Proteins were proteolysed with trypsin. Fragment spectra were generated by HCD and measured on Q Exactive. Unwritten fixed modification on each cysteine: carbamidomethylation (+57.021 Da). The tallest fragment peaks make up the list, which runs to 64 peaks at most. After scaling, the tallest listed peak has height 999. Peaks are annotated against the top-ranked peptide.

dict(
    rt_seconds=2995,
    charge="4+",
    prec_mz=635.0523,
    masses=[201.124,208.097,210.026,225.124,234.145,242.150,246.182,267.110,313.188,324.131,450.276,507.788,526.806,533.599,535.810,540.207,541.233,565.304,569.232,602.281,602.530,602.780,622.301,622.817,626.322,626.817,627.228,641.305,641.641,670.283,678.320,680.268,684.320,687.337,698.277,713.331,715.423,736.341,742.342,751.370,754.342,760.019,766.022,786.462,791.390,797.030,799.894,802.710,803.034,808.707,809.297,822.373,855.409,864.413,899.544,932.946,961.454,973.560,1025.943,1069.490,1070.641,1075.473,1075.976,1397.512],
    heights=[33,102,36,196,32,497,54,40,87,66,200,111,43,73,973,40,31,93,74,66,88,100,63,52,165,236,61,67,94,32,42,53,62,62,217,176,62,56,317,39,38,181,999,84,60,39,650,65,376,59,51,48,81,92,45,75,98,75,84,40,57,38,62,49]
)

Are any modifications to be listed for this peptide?
No reportable modification.

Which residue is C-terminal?
That is lysine (K).

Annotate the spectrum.
225.124	b2-NH3
242.150	b2
246.182	y2
267.110	int. HE
313.188	b3
324.131	int. EGH
450.276	y8²⁺
507.788	y9²⁺
533.599	y14³⁺
565.304	y10²⁺
622.301	y16³⁺
622.817	y11²⁺
641.305	y17³⁺
641.641	y17³⁺ 13C
684.320	y18³⁺
687.337	y12²⁺
713.331	y19³⁺
715.423	y6
742.342	y20³⁺
751.370	y13²⁺
766.022	y21³⁺
786.462	y7
799.894	y14²⁺
808.707	y22³⁺
855.409	y15-H2O²⁺
864.413	y15²⁺
899.544	y8
932.946	y16²⁺
961.454	y17²⁺
1069.490	y19²⁺

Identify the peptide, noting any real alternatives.
LQASSEGHEPQEDDDLAQRGQVK
Confidence: 99%

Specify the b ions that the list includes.
b2 and b3.

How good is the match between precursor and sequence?
Error in ppm: +0.4 (calculated m/z 635.0520).

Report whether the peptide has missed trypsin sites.
Count: 1. Location: after R19.

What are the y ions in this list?
y2, y6, y7, y8, y9, y10, y11, y12, y13, y14, y15, y16, y17, y18, y19, y20, y21 and y22.